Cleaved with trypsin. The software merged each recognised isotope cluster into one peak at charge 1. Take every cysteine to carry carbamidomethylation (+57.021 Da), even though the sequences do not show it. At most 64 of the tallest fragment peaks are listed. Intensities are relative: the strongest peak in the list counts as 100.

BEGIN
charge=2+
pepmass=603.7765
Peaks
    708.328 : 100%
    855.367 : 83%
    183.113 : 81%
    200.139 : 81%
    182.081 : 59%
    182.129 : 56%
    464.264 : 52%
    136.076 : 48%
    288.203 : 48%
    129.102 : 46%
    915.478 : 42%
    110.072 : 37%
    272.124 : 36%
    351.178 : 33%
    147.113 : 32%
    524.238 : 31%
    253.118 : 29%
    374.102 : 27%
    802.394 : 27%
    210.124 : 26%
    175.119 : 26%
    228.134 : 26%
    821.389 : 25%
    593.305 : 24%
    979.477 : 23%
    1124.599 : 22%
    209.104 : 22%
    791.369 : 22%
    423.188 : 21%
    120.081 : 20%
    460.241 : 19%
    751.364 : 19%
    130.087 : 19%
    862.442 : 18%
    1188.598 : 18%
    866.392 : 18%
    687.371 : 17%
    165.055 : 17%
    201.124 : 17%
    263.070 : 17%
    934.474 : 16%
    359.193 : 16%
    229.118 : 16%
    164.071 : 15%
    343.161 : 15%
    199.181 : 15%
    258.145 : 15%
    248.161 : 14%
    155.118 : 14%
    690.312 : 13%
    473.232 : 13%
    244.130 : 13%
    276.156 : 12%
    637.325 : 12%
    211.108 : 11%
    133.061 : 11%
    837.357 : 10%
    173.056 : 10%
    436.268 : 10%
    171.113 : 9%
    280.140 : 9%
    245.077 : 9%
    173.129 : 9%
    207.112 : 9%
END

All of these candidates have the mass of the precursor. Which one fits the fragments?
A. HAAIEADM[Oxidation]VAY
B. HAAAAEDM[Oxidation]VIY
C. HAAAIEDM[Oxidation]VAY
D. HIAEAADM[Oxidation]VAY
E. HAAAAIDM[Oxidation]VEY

HAAAIEDM[Oxidation]VAY, candidate C.

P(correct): 99%
Labelled peaks: immonium H 110.07, immonium Y 136.08, y(1)-H2O 164.07, y(1) 182.08, b(2) 209.10, y(2) 253.12, b(3) 280.14, b(4) 351.18, a(5) 436.27, b(5) 464.26, b(6) 593.31, b(7) 708.33, b(8)-CH4SO 791.37, b(8)-H2O 837.36, b(8) 855.37